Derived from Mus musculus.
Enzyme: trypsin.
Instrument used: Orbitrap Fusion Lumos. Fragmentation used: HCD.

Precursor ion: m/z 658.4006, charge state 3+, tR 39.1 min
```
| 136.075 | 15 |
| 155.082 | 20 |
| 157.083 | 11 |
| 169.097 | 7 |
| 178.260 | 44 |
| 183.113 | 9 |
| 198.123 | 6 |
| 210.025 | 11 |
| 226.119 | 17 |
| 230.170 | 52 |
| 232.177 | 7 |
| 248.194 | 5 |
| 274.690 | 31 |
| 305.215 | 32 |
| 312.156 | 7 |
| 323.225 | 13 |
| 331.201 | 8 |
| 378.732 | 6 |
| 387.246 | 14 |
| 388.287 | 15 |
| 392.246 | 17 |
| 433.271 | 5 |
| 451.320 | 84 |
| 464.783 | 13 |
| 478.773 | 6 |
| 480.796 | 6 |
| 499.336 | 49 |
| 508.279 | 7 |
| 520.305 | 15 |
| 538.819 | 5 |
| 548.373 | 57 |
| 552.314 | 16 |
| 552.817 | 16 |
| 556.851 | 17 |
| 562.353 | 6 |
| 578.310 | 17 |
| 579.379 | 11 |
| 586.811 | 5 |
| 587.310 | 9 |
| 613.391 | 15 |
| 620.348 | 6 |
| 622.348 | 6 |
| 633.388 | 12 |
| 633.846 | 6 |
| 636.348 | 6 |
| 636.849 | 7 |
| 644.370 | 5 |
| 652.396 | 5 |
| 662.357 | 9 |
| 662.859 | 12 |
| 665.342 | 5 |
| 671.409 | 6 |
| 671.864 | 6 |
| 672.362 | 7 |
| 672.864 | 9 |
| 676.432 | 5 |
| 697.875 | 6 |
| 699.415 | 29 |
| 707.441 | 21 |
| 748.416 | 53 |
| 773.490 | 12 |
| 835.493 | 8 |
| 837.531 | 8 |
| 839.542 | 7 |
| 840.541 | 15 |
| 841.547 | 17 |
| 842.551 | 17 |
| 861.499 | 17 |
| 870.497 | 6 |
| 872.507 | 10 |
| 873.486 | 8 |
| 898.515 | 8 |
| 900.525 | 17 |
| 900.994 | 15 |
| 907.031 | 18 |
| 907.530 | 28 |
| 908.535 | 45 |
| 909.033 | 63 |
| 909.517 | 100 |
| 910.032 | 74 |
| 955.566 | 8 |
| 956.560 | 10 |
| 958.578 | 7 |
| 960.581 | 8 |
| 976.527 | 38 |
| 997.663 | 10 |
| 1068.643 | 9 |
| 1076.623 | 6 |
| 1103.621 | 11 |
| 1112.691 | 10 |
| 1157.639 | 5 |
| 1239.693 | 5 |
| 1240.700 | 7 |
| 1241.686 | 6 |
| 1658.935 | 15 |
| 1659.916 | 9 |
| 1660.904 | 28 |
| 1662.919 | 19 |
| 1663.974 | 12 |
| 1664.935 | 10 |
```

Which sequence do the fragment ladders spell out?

A precursor at m/z 658.4006 with charge 3+ means a neutral mass of 1972.180 Da.

The y ions, taken from the C-terminus, build up from water plus a proton (19.018):
y1 451.320: +432.302 = K(+304.21)
y3 997.663: +546.343 = maybe K(+304.21) + N; order not shown
y4 1112.691: +115.028 = perhaps D
What is left from the last y ion to MH+: 860.50 = residues not identified by this step

b ladder, read from the N-terminal end, beginning with a proton (1.007):
b1 392.246: +391.239 = S with the terminal +304.21
b2 520.305: +128.059 = Q
b3 633.388: +113.083 = L/I
b4 748.416: +115.028 = D
b5 861.499: +113.083 = L/I
b6 976.527: +115.028 = perhaps D
Subtracting water and the last b ion from MH+: 978.65 = residues not identified by this step

The steps fix (tmtpro)-SQLDL[115.028 Da][546.343 Da]K(tmtpro), where a mass stands for residues that they leave open. I and L are not distinguished.

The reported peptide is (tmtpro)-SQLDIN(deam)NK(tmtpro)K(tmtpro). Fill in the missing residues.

115.028: N(deam), 115.027 by calculation
546.343: NK(tmtpro), 546.345 by calculation
The peptide's calculated mass is 1972.177 Da.

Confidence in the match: 99%
Fragment annotation: y1 +K(tmtpro) at 451.320, y3 +NK(tmtpro) at 997.663, y3(2+) at 499.336, y4 +N(deam) at 1112.691, y4(2+) at 556.851, y5(2+) +I at 613.391, b1 +(tmtpro)-S at 392.246, b2 +Q at 520.305, b3 +L at 633.388, b4 +D at 748.416, b5 +I at 861.499, b6 +N(deam) at 976.527, prec-H2O(3+) at 652.396, cleaved tag at 305.215